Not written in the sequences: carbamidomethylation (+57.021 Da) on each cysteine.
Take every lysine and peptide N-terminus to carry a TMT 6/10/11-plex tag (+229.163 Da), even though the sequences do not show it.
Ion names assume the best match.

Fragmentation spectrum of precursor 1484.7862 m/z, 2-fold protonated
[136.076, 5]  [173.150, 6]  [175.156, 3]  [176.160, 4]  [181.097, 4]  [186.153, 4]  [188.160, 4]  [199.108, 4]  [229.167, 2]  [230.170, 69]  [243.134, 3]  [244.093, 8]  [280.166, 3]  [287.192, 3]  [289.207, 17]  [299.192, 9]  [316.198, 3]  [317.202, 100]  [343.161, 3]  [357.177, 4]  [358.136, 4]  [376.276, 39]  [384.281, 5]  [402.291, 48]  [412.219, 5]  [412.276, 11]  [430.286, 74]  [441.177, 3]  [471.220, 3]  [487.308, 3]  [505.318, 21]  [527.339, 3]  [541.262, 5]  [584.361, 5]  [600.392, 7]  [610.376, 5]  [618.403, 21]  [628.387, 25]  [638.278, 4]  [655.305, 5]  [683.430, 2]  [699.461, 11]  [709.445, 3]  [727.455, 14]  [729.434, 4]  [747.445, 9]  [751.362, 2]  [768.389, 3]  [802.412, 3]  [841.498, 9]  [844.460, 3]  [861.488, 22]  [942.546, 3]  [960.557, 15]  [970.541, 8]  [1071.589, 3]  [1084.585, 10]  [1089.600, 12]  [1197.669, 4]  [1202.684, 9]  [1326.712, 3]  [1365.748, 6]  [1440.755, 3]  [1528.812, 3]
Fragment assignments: y1 +K 376.276 | y2 +E 505.318 | y3 +L 618.403 | y4 +E 747.445 | y5 +N 861.488 | y6 +V 960.557 | y7 +E 1089.600 | y8 +L 1202.684 | y9 +Y 1365.748 | y10 +Y 1528.812 | b1 +S 317.202 | b2 +I 430.286 | b3 +P 527.339 | b4 +T 628.387 | b5 +V 727.455 | b6 +N 841.498 | b7 +E 970.541 | b8 +N 1084.585 | b9 +L 1197.669 | b10 +E 1326.712 | b11 +N 1440.755 | y2-H2O 487.308 | y3-H2O 600.392 | y4-H2O 729.434 | y5-NH3 844.460 | y6-H2O 942.546 | y7-H2O 1071.589 | b2-H2O 412.276 | b4-H2O 610.376 | b5-H2O 709.445 | a1 289.207 | a2 402.291 | a5 699.461 | int PT-H2O 181.097 | int PT 199.108 | int LE 243.134 | int NE 244.093 | int VNE 343.161 | int ENL 357.177 | int NEN 358.136 | int PTVN 412.219 | int NYY 441.177 | int NENL 471.220 | int PTVNE 541.262 | int PTVNEN 655.305 | immonium Y 136.076 | whole tag 230.170
Peptide candidates:
1) SIPTVNENLENYYLEVNELEK, firm
Mods: only the fixed ones; Precursor mass error: +3.2 ppm; Share of listed intensity explained: 91%; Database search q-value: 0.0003; From protein: Lumican (Lum, P51885); Taxon: Mus musculus; Precursor neutral mass: 2967.558 Da; Stretches of unproven order: none

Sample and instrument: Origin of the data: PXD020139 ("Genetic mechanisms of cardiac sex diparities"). The sample was obtained from Mus musculus. Recorded for this sample: material: heart; mixed conditions: sexes and strains or genotypes in one TMT set; fraction: 3. Peptides were produced with trypsin as the protease. Which instrument and fragmentation? Q Exactive HF and HCD.